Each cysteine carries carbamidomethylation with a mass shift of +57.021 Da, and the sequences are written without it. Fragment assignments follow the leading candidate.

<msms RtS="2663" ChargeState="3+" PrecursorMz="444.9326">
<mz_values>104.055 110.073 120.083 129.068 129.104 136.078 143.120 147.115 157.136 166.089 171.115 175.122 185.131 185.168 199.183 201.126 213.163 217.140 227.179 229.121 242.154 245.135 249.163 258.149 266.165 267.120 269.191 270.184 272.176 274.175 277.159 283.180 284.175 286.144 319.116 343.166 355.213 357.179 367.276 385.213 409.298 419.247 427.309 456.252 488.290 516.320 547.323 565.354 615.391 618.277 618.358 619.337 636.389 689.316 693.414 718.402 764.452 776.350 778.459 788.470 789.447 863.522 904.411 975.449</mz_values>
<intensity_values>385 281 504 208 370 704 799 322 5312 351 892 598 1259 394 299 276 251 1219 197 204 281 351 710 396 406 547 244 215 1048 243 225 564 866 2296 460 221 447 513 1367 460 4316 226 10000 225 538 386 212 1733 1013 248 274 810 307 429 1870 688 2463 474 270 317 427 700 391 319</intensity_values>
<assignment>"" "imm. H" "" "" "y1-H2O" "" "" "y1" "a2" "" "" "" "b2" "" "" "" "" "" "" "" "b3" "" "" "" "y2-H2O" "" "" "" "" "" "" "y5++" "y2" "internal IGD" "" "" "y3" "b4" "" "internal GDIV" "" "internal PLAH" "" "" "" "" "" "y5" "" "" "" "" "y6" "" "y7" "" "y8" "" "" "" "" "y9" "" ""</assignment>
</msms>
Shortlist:
1. AIGDIVAGAPLAHK, 99%
Mods: none
Mass error: +14.9 ppm
Explained intensity: 37%
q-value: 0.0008
From protein: Dihydrolipoyl dehydrogenase (lpdA, A0A1D2LH46)
Observed mass: 1331.776 Da
Peptide ends: one end was not made by the enzyme

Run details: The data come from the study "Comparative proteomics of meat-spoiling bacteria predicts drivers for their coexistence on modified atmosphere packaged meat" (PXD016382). Conditions of this sample: material: bacterial cells; medium: meat simulation medium; time: exponential growth phase. The digest was prepared with trypsin. Spectra were acquired by HCD fragmentation; the instrument was Q Exactive HF-X.